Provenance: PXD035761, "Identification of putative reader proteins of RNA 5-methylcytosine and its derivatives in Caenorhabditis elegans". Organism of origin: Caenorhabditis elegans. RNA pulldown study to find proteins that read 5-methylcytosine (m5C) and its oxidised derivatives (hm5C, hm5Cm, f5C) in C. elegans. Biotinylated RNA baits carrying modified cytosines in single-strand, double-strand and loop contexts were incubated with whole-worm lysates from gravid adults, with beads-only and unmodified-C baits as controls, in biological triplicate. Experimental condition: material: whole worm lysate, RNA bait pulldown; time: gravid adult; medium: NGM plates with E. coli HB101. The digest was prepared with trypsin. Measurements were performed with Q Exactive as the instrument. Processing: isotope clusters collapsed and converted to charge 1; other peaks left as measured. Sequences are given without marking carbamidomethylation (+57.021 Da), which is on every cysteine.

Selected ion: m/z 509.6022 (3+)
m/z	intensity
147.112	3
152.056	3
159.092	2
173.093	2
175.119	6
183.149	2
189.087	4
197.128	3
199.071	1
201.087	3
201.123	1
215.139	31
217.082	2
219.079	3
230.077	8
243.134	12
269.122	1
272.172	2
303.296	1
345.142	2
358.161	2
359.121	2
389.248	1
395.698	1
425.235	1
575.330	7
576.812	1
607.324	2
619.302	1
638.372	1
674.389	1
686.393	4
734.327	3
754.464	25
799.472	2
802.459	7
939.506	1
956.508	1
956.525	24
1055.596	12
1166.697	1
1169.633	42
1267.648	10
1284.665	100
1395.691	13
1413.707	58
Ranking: {"LEN(+0.98)NVSDVLNRPR": "fairly confident", "LENN(+0.98)VSDVLNRPR": "doubtful"}
Mods: deamidation on N3
Calculated monoisotopic mass: 1525.7849 Da
Matched intensity: 84%
Cleavages seen: 8 of 12
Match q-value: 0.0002
Species: Caenorhabditis elegans
Measured neutral mass: 1525.785 Da
What each peak is (best match):
147.112	3	?
152.056	3	?
159.092	2	?
173.093	2	?
175.119	6	y1
183.149	2	?
189.087	4	?
197.128	3	?
199.071	1	?
201.087	3	?
201.123	1	?
215.139	31	a2
217.082	2	?
219.079	3	?
230.077	8	N(+0.98)N internal
243.134	12	b2
269.122	1	?
272.172	2	y2
303.296	1	?
345.142	2	?
358.161	2	b3
359.121	2	EN(+0.98)N internal
389.248	1	?
395.698	1	?
425.235	1	?
575.330	7	?
576.812	1	y10-17^2
607.324	2	?
619.302	1	?
638.372	1	y5-17
674.389	1	?
686.393	4	?
734.327	3	?
754.464	25	y6
799.472	2	?
802.459	7	?
939.506	1	y8-17
956.508	1	?
956.525	24	y8
1055.596	12	y9
1166.697	1	?
1169.633	42	y10
1267.648	10	y11-17
1284.665	100	y11
1395.691	13	y12-18
1413.707	58	y12